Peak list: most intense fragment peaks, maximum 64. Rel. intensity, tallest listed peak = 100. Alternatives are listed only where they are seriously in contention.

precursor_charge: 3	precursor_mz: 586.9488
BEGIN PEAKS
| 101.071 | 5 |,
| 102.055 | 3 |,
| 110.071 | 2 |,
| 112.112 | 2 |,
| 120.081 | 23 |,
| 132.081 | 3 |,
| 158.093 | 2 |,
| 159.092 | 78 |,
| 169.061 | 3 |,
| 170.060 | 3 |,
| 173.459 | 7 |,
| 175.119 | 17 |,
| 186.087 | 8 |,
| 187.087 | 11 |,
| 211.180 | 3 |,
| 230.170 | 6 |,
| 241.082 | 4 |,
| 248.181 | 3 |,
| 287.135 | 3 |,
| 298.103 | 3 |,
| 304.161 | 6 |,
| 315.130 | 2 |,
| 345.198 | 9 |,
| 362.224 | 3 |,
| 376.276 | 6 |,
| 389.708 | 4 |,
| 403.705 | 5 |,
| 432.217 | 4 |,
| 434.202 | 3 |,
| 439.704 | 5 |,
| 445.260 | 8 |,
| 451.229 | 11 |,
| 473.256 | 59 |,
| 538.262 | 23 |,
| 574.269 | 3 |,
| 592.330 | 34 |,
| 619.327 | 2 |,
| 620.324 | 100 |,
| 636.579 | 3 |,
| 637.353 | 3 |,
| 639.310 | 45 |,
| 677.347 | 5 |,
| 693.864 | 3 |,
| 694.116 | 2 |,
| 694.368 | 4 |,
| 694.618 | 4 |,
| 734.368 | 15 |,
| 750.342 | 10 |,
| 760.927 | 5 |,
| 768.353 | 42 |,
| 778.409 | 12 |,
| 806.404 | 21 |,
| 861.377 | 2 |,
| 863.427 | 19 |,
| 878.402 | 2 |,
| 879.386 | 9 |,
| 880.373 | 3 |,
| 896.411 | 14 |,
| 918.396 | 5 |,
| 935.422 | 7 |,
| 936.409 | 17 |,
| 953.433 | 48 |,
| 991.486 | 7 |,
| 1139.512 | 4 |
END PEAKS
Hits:
* (tmt)-DQFWGQETSFER | confident, 99%
Elemental formula: C76[13C]4H112N19[15N]O25
Theoretical neutral mass: 1757.8212 Da
Mass error: +1.9 ppm
Explained intensity: 84%
Bond coverage: 11 of 11
Species: Homo sapiens
Ion assignments:
| m/z | ion |
|---|---|
| 101.071 | imm. Q |
| 102.055 | imm. E |
| 120.081 | imm. F |
| 158.093 | y1-NH3 |
| 159.092 | imm. W |
| 175.119 | y1 |
| 186.087 | internal GQ |
| 230.170 | tag ion |
| 287.135 | y2-NH3 |
| 304.161 | y2 |
| 315.130 | internal GQE |
| 345.198 | b1 |
| 434.202 | y3-NH3 |
| 439.704 | y7-H2O^2+ |
| 445.260 | a2 |
| 451.229 | y3 |
| 473.256 | b2 |
| 538.262 | y4 |
| 592.330 | a3 |
| 620.324 | b3 |
| 639.310 | y5 |
| 750.342 | y6-H2O |
| 768.353 | y6 |
| 778.409 | a4 |
| 806.404 | b4 |
| 863.427 | b5 |
| 878.402 | y7-H2O |
| 879.386 | y7-NH3 |
| 896.411 | y7 |
| 935.422 | y8-H2O |
| 936.409 | y8-NH3 |
| 953.433 | y8 |
| 991.486 | b6 |
| 1139.512 | y9 |

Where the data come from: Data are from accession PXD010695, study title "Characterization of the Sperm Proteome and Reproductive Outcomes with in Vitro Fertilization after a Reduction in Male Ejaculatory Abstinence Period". The sample was taken from Homo sapiens. Experimental condition: material: sperm from semen; clinical group: normal. Proteins were digested with trypsin. Fragmentation was carried out by HCD, with Orbitrap Fusion as the instrument.